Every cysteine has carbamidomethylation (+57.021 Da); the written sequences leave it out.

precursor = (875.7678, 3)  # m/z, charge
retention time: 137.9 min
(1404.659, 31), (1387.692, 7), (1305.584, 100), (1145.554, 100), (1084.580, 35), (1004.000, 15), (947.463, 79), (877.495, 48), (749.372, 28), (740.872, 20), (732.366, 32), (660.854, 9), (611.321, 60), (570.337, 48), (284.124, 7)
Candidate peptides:
1. MSGASGKIPAAIHVCPEAYDGGPLAR, probability 0.90
Mods: only the fixed ones | Molecular formula: C113H181N33O35S2 | Theoretical neutral mass: 2624.2839 Da | Error: -0.9 ppm | Matched intensity: 85% | Backbone bonds with an ion: 7 of 25 | Protein: Phosphogluconate dehydratase (edd, Q88P43) | Position in protein: 512-537 | Neutral mass: 2624.282 Da | Order not shown by the fragments: M1-K7, P9-I12, P16-D20, G21-R26
Assignments:
- 570.337: y6
- 1145.554: y11
- 1305.584: y12
- 1404.659: y13
- 947.463: y18 2+
- 1004.000: y19 2+
- 732.366: b8
- 1084.580: b12
- 611.321: b13 2+
- 660.854: b14 2+
- 740.872: b15 2+

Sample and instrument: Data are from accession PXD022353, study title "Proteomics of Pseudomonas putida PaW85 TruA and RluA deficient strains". Sample origin: Pseudomonas putida KT2440. Sample conditions: strain: PaW85 (KT2440 isogenic); material: whole cells; genotype: wild type; medium: M9 glucose + casamino acids; time: mid-log phase. The sample was digested using trypsin. The mass spectrometer used for acquisition was LTQ Orbitrap XL.